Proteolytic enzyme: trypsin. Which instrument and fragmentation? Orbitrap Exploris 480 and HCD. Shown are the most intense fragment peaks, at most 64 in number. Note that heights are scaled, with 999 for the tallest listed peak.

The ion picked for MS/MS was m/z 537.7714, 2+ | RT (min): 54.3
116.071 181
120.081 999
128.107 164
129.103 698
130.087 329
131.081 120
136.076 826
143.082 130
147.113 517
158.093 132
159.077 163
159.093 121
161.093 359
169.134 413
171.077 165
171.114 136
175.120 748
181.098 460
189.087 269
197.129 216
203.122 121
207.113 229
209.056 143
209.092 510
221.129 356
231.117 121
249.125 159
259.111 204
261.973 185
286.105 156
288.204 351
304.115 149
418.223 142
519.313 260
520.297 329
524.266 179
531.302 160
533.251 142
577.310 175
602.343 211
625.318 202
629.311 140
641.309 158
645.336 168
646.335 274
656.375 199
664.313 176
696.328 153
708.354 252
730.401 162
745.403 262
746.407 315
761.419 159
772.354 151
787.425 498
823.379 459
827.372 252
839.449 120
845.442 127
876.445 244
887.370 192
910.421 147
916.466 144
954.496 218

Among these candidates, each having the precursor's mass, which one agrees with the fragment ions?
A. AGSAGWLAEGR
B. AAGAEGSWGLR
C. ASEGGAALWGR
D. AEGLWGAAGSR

Option: C; peptide: ASEGGAALWGR. Matching the b and y ions to the spectrum gives 1 for A, 4 for B, 8 for C and 1 for D.

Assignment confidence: very high, 99%
Peak assignments:
a2: 131.08
y1-NH3: 158.09
b2: 159.08
immonium W: 159.09
y1: 175.12
y3: 418.22
y4: 531.30
y5: 602.34
y7: 730.40
y8: 787.43
y9: 916.47
Likely also present: TSDM[+15.9949]TFMAR (2+, m/z 538.23): b2 189.09, b3 304.12, y4 524.27, y5 625.32, y6 772.35